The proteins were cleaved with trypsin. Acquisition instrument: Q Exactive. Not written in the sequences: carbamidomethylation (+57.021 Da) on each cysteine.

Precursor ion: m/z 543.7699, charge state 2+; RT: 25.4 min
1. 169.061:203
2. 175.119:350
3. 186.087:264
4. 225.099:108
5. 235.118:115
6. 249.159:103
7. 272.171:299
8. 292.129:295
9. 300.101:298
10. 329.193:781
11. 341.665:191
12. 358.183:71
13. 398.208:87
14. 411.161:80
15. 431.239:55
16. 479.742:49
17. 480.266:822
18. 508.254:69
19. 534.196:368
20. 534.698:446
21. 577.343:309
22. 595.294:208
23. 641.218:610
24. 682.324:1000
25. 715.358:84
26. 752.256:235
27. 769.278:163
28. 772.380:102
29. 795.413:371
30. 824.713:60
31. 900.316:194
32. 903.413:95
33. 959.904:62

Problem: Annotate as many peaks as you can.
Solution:
175.12 y1
272.17 y2
292.13 b3
341.67 y6 2+
398.21 y7 2+
411.16 SDHA internal
479.74 y8 2+
480.27 y4
508.25 y9 2+
595.29 y5
682.32 y6
795.41 y7

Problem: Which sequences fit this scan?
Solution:
1) AGYISDHAPR (confidence 0.99)